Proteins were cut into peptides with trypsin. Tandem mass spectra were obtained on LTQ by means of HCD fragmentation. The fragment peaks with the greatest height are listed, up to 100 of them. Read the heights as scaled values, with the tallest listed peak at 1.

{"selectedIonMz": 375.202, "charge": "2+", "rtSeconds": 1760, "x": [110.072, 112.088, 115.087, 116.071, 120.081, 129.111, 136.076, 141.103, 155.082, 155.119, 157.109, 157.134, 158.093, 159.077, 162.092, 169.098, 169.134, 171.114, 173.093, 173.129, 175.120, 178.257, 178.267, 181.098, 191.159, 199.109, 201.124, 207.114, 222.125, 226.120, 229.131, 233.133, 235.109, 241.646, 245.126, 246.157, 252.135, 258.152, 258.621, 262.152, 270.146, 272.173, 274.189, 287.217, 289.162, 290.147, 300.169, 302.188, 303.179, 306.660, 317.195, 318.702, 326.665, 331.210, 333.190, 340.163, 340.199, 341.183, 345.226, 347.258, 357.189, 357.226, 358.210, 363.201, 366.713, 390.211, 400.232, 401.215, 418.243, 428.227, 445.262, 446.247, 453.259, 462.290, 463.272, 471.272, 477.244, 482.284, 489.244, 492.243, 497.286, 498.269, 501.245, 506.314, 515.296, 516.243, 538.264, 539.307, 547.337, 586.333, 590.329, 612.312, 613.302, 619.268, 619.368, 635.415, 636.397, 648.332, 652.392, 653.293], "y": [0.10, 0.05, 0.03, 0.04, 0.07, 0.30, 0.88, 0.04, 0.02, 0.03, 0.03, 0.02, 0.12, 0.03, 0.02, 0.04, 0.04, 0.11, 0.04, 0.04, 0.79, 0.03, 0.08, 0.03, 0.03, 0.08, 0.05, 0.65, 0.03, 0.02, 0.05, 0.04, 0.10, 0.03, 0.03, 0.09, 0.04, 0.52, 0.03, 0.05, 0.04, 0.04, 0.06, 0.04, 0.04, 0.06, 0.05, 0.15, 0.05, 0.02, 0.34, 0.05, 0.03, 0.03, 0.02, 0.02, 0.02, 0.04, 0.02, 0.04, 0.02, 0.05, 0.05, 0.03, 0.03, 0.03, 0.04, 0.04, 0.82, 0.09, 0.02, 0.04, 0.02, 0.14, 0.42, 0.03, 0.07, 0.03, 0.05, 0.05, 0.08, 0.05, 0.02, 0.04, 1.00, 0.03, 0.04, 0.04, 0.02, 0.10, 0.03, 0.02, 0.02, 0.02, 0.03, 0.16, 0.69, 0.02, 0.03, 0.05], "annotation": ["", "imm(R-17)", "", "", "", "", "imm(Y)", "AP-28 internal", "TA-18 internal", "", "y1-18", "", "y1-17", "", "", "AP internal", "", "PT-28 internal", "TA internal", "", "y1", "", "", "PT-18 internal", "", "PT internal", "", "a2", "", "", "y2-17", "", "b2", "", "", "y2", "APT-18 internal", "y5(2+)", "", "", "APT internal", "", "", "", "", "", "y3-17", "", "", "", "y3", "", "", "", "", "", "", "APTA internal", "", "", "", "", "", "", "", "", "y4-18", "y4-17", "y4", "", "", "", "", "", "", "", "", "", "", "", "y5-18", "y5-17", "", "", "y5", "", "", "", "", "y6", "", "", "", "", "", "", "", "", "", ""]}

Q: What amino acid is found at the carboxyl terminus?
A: It is arginine (R).

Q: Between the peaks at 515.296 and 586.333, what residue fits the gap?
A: The peaks are 71.037 apart, matching alanine (A) with residue mass 71.037.

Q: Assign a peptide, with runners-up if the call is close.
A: YAPTAAR
Match probability: 99%
Alternatives: none